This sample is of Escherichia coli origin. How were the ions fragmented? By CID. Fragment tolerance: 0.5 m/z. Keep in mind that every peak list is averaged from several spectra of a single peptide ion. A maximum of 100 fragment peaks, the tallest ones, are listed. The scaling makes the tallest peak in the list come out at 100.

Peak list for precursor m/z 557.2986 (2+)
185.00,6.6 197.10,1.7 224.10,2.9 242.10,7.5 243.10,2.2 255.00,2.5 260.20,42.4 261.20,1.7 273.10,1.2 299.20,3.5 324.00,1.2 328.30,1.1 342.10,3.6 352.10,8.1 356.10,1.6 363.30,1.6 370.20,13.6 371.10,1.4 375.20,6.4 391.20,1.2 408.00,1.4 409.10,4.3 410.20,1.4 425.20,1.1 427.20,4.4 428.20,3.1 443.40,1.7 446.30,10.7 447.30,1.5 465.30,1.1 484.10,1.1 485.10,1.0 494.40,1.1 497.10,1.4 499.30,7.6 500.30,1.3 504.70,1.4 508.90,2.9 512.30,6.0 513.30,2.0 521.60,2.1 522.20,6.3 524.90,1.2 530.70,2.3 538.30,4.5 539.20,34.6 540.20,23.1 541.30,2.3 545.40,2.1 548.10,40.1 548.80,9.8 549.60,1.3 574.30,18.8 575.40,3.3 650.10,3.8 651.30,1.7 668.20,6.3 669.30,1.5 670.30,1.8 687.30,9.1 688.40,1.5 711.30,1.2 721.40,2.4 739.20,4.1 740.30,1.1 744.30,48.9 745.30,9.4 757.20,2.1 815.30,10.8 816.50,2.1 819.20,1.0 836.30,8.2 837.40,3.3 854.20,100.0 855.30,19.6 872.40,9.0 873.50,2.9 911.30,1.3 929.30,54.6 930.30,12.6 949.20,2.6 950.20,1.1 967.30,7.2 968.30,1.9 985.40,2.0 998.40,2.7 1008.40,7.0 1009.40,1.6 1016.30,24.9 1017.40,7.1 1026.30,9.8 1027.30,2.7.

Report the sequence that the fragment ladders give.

The precursor is at m/z 557.2986, its charge is 2+, and its neutral mass is 1112.583 Da.

The y ladder begins at 19.018 (water plus a proton) and is read from the C-terminus:
y2 260.20: +241.18 = a gap that fits K/Q + L/I (order open)
y3 375.20: +115.00 = D
y4 446.30: +71.10 = A
y5 574.30: +128.00 = K/Q
y6 687.30: +113.00 = L/I
y7 744.30: +57.00 = G
y8 815.30: +71.00 = A
y9 872.40: +57.10 = G
y10 929.30: +56.90 = G
y11 1016.30: +87.00 = S
Final y -> MH+: 97.29 = P

b series, read from the N-terminus, starting from a proton (1.007):
b2 185.00: +183.99 = a gap that fits A + L/I, or P + S (order open)
b? 299.20: +114.20 = possibly N, or G + G
b? 370.20: +71.00 = A
b? 427.20: +57.00 = G
b? 668.20: +241.00 = a gap that fits K/Q + L/I (order open)
b? 739.20: +71.00 = A
b? 854.20: +115.00 = D
b? 967.30: +113.10 = L/I
Last b ion to whole peptide (MH+, less water): 128.28 = K/Q

The peptide PSGGAGIQADLK is the match, with a theoretical mass of 1112.583 Da. Caveat: nothing in these steps tells L from I or K from Q.

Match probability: 0.99
Peak identities: {"y2": 260.20, "y3": 375.20, "y4": 446.30, "y5": 574.30, "y6": 687.30, "y7": 744.30, "y8": 815.30, "y9": 872.40, "y10": 929.30, "y11": 1016.30, "b2": 185.00, "b4": 299.20, "b5": 370.20, "b6": 427.20, "b8": 668.20, "b9": 739.20, "b10": 854.20, "b11": 967.30, "y11-H2O": 998.40, "b3-H2O": 224.10, "b5-H2O": 352.10, "b6-H2O": 409.10, "b7-H2O": 522.20, "b8-H2O": 650.10, "b9-H2O": 721.40, "b10-H2O": 836.30, "a5": 342.10, "precursor-H2O++": 548.10, "b5 isotope": 371.10, "b6-H2O isotope": 410.20, "y4 isotope": 447.30, "y5 isotope": 575.40, "y6 isotope": 688.40, "b9 isotope": 740.30, "y7 isotope": 745.30, "b10 isotope": 855.30, "y9 isotope": 873.50, "y10 isotope": 930.30, "b11 isotope": 968.30, "y11 isotope": 1017.40}